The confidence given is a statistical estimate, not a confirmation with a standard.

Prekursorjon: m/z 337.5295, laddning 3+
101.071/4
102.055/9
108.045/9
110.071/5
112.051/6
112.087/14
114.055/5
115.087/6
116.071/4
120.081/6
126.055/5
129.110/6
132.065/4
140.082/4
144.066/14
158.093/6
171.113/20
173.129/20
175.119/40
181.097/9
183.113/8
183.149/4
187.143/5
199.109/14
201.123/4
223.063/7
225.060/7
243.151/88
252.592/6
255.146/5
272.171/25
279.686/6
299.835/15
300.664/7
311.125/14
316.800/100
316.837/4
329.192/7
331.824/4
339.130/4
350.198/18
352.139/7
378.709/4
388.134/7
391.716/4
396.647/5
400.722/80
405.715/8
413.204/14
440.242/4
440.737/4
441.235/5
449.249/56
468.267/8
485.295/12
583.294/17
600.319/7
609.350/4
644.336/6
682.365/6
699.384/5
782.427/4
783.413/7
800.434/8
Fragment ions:
mz,ion
175.119,y1
272.171,y2
485.295,y4
243.151,y4(2+)
600.319,y5
300.664,y5(2+)
699.384,y6
350.198,y6(2+)
800.434,y7
400.722,y7(2+)
449.249,y8(2+)
299.835,y8(3+)
158.093,y1-NH3
255.146,y2-NH3
468.267,y4-NH3
583.294,y5-NH3
682.365,y6-NH3
782.427,y7-H2O
783.413,y7-NH3
391.716,y7-H2O(2+)
440.242,y8-H2O(2+)
440.737,y8-NH3(2+)
183.149,a2
171.113,int PT-CO
173.129,int TV-CO
181.097,int PT-H2O
183.113,int TV-H2O
199.109,int PT
201.123,int TV
413.204,int PTVD
112.087,immonium R-NH3
Possible identities:
1) IPTVDGRPR	99%
Chemical formula: C43H75N15O13
Bonds covered: 7 of 8
Protein match: NHS-like protein 3 (NHSL3, Q9P206)
Observed mass: 1009.567 Da

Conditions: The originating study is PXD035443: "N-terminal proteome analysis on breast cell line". Sample species: Homo sapiens. The sample: material: cells; extract: N-terminal peptide enrichment; fraction: high-pH reversed-phase fraction 04. The enzyme used for digestion was trypsin. Mass spectrometer: Q Exactive. Fragmentation method: HCD.